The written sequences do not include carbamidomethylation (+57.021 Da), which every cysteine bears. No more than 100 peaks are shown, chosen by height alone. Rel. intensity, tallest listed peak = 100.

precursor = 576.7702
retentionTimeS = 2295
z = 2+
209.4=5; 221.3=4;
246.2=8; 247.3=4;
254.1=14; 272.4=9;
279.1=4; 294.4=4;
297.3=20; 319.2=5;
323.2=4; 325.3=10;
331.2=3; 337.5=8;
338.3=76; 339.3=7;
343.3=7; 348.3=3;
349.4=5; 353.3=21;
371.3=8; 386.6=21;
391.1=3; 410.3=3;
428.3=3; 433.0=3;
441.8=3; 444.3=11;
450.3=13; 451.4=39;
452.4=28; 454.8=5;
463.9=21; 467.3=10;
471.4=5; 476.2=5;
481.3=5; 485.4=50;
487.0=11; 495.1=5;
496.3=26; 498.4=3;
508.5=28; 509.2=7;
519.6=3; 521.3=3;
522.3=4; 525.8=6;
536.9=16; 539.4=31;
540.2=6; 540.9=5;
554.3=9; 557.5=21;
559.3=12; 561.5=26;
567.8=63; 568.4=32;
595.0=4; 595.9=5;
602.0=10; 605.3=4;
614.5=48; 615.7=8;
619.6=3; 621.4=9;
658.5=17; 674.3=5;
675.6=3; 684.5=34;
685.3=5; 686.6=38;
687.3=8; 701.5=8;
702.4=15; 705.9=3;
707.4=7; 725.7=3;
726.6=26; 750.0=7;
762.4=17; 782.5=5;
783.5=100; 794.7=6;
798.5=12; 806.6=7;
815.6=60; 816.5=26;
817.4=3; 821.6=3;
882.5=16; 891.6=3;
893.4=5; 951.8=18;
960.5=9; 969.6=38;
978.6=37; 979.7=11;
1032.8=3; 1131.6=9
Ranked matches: {"(-17.03)-QPQDSYLYR": "99%"}
Modified residues: cyclisation to pyroglutamate on the N-terminus
Precursor error: +1.0 ppm
Protein match: Tyrosine-protein kinase receptor (IGF1R, A0A8C0Z5V2)
Organism: Canis lupus
Order taken from the database: Q1-P2
Identified fragments: 338.3 y(2) | 451.4 y(3) | 614.5 y(4) | 701.5 y(5) | 816.5 y(6) | 209.4 b(2) | 539.4 b(5) | 702.4 b(6) | 815.6 b(7) | 978.6 b(8) | 463.9 y(7)-18^2 | 522.3 b(5)-17 | 960.5 b(8)-18 | 684.5 y(5)-17 or b(6)-18 | 798.5 b(7)-17 or y(6)-18 | 567.8 precursor-18^2 | 540.2 b(5)+i | 817.4 y(6)+i | 979.7 b(8)+i

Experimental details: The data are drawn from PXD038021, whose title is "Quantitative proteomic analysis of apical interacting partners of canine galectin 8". Sample source (organism): Canis lupus familiaris. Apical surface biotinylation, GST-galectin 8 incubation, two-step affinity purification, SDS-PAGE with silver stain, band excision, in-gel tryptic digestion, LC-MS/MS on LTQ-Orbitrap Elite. Sample details: treatment: GST-galectin 8 pull-down; extract: apical biotinylation and two-step affinity purification. The protein sample was treated with trypsin for digestion. Mass spectrometer: LTQ Orbitrap Elite. Fragmentation method: CID. Fragment m/z values are accurate only to about 0.5.